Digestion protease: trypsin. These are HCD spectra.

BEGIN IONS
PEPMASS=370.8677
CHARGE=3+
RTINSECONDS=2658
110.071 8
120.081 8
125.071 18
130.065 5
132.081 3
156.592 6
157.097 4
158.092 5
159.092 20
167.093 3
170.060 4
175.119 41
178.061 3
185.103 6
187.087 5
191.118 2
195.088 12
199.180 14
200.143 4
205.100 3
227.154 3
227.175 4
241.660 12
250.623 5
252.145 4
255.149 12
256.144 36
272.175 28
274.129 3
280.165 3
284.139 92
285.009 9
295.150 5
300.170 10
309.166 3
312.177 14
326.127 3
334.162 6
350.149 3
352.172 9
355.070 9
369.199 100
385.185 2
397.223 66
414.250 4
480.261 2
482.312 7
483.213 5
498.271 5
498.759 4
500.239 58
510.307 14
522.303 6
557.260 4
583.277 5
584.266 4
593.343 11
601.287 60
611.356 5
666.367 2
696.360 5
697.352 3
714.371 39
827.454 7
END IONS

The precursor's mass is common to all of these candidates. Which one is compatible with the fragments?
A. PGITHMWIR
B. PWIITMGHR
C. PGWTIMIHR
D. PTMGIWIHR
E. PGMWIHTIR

B, which is PWIITMGHR.

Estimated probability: 99%
Annotated peaks: y1 +R = 175.119, y2 +H = 312.177, y2 2+ = 156.592, y3 +G = 369.199, y3 2+ = 185.103, y4 +M = 500.239, y4 2+ = 250.623, y5 +T = 601.287, y6 +I = 714.371, y7 +I = 827.454, b2 +PW = 284.139, b3 +I = 397.223, b4 +I = 510.307, b5 +T = 611.356, y1-NH3 = 158.092, y2-NH3 = 295.150, y3-NH3 = 352.172, y4-NH3 = 483.213, y5-H2O = 583.277, y5-NH3 = 584.266, y6-H2O = 696.360, y8-NH3 2+ = 498.759, b5-H2O = 593.343, a2 = 256.144, a4 = 482.312, int. GH-CO = 167.093, int. GH = 195.088, int. II-CO = 199.180, int. II = 227.175, int. WI-CO = 272.175, int. WI = 300.170, int. MGH = 326.127, imm. H = 110.071, imm. W = 159.092